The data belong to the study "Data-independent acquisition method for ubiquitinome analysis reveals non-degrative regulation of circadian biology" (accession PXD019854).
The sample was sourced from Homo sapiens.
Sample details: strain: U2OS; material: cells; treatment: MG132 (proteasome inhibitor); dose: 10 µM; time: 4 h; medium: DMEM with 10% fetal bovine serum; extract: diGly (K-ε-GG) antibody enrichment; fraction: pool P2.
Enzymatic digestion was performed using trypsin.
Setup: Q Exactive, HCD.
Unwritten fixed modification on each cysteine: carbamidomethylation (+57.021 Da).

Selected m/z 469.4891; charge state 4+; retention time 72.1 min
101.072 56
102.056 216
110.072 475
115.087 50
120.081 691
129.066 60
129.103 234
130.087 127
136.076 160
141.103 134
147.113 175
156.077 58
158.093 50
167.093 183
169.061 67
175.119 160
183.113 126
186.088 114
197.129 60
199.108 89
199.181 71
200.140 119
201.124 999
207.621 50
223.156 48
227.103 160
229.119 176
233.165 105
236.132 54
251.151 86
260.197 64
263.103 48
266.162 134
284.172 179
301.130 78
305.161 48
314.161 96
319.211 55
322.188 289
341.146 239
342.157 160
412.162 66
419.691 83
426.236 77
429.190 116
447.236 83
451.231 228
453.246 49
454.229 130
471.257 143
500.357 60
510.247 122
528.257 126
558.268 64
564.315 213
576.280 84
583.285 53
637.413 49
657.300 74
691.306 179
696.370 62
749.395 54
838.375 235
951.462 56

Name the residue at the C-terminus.
Lysine (K)

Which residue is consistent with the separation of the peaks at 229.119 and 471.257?
The match is lysine (K) with a diglycine remnant of ubiquitin: gap 242.138, residue mass 242.138.

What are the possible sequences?
DLK(+114.04)PENLLFDEYHK
Conf.: 99%
Next best: -

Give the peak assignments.
147.113 y1
284.172 y2
447.236 y3
576.280 y4
691.306 y5
838.375 y6
419.691 y6^2
951.462 y7
229.119 b2
471.257 b3
236.132 b3^2
129.103 y1-H2O
130.087 y1-NH3
266.162 y2-H2O
558.268 y4-H2O
453.246 b3-H2O
454.229 b3-NH3
201.124 a2
199.108 int(PE-CO)
227.103 int(PE)
263.103 int(FD)
301.130 int(YH)
341.146 int(PEN)
583.285 int(K(+114.04)PEN)
102.056 immonium E
110.072 immonium H
120.081 immonium F
136.076 immonium Y

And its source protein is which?
Maternal embryonic leucine zipper kinase (MELK, Q14680), residues 132 to 145.